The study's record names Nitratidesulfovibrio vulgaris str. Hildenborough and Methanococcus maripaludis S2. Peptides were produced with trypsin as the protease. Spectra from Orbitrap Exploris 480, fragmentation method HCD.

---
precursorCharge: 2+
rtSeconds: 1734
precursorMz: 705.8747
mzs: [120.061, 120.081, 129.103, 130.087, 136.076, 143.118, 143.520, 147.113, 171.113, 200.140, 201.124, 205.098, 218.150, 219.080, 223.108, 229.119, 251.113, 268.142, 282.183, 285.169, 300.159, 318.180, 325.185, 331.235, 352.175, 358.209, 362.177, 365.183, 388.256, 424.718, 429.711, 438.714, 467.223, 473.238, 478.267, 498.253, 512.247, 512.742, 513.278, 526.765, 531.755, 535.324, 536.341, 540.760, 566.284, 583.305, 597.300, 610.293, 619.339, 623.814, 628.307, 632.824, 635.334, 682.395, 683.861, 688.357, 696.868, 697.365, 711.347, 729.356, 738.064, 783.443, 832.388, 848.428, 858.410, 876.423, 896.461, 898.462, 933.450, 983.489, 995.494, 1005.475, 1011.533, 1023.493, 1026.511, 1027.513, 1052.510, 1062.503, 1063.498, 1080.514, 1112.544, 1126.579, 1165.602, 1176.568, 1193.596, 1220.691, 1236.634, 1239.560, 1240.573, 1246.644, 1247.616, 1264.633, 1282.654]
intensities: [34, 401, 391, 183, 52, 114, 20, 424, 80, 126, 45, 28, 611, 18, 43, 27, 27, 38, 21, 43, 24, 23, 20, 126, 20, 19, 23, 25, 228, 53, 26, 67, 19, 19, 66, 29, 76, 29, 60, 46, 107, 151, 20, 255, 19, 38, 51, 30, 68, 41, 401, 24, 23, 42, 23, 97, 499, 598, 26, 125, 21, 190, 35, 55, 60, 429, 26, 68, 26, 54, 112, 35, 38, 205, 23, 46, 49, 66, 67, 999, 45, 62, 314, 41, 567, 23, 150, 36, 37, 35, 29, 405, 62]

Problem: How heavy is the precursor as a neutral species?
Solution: 1409.735 Da = 2 × (m/z − 1.00728).

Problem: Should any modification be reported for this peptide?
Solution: None to report.

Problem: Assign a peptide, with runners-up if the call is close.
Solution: QRVEDTFFGLAK
Est. probability: 99%

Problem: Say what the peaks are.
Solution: {"147.113": "y(1)", "218.150": "y(2)", "331.235": "y(3)", "388.256": "y(4)", "535.324": "y(5)", "682.395": "y(6)", "783.443": "y(7)", "898.462": "y(8)", "1027.513": "y(9)", "1126.579": "y(10)", "285.169": "b(2)", "513.278": "b(4)", "628.307": "b(5)", "729.356": "b(6)", "365.183": "b(6)^2", "876.423": "b(7)", "438.714": "b(7)^2", "1023.493": "b(8)", "512.247": "b(8)^2", "1080.514": "b(9)", "540.760": "b(9)^2", "1193.596": "b(10)", "597.300": "b(10)^2", "1264.633": "b(11)", "632.824": "b(11)^2", "129.103": "y(1)-18", "130.087": "y(1)-17", "200.140": "y(2)-18", "201.124": "y(2)-17", "268.142": "b(2)-17", "610.293": "b(5)-18", "711.347": "b(6)-18", "858.410": "b(7)-18", "429.711": "b(7)-18^2", "1005.475": "b(8)-18", "1062.503": "b(9)-18", "1063.498": "b(9)-17", "531.755": "b(9)-18^2", "1176.568": "b(10)-17", "1247.616": "b(11)-17", "623.814": "b(11)-18^2", "848.428": "a(7)", "995.494": "a(8)", "1165.602": "a(10)", "1236.634": "a(11)", "696.868": "precursor-18^2", "697.365": "precursor-17^2", "143.118": "internal-GL-28", "171.113": "internal-GL", "205.098": "internal-FG", "229.119": "internal-VE", "318.180": "internal-FGL", "120.081": "immonium F"}

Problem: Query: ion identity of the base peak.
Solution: At m/z 1080.514 the ion is b(9), which denotes the first 9 residues (QRVEDTFFG), charge 1+.

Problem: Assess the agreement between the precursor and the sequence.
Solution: Using the theoretical m/z of 705.8724, one obtains an error of +3.2 ppm.

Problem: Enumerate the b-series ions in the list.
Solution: b2, b4, b5, b6, b7, b8, b9, b10 and b11.

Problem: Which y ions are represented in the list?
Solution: y1, y2, y3, y4, y5, y6, y7, y8, y9 and y10.